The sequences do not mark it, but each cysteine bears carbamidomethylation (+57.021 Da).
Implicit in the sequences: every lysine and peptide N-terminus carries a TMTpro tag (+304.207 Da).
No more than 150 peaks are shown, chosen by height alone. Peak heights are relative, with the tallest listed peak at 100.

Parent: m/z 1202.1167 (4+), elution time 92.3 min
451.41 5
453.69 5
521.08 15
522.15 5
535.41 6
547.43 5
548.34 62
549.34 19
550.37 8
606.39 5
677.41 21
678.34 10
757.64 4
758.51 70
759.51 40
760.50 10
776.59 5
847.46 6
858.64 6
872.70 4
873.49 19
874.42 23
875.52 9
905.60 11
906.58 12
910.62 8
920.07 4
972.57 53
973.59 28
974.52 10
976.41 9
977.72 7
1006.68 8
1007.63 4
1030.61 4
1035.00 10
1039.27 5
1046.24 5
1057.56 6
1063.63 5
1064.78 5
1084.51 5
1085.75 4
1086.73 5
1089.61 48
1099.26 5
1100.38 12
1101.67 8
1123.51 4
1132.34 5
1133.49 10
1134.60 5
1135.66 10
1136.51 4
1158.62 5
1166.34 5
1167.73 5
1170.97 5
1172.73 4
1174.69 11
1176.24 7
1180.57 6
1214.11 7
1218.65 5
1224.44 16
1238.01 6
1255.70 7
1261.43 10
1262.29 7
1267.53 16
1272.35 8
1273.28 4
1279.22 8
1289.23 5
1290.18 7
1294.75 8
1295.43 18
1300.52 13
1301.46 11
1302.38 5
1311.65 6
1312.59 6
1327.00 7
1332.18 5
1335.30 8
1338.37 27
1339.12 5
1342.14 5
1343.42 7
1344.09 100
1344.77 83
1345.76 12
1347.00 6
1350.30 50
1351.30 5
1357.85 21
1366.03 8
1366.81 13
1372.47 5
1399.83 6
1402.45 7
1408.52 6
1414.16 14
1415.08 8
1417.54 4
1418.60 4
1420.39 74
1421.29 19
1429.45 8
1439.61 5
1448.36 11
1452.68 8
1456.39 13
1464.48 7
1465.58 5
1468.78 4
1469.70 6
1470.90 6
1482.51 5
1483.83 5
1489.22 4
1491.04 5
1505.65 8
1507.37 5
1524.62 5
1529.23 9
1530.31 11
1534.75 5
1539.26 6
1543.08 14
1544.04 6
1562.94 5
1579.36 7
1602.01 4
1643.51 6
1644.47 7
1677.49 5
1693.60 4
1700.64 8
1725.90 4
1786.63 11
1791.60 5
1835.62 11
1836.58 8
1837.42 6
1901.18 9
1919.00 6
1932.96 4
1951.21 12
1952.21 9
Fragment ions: 1344.77 y18++, 758.51 y4, 548.34 y2, 972.57 b7, 759.51 y4 isotope, 973.59 b7 isotope, 677.41 b4, 549.34 y2 isotope, 873.49 b6, 1835.62 b29++, 905.60 y5, 1135.66 y7, 678.34 b4 isotope, 1035.00 y13++, 1006.68 y6, 606.39 b3, 451.41 y1, 1136.51 y7 isotope, 1007.63 y6 isotope
Top hit: ETAAPVVPELSSDIDSSNFDDIEDDKGDVETFPIPK with an M+1 precursor - likely, 80%; else ETAAPVVPELSSDIDSSN(deam)FDDIEDDKGDVETFPIPK - long shot, 5%
Protein match: Rho-associated protein kinase 2 (ROCK2, O75116)
Precursor neutral mass: 4804.438 Da (M+1 peak)

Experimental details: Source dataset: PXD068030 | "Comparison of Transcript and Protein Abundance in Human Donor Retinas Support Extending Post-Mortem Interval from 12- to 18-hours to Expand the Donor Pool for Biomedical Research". The sample is from Homo sapiens. Sample details: material: retina (macular punch inferior to fovea); mixed in multiplex: post-mortem interval 12 h and 18 h, 7 donors; fraction: high pH fraction 22% acetonitrile. Digestion of the proteins employed trypsin. Mass spectrometer Orbitrap Eclipse, fragmentation CID. MS2 resolution: low (0.5 m/z tolerance).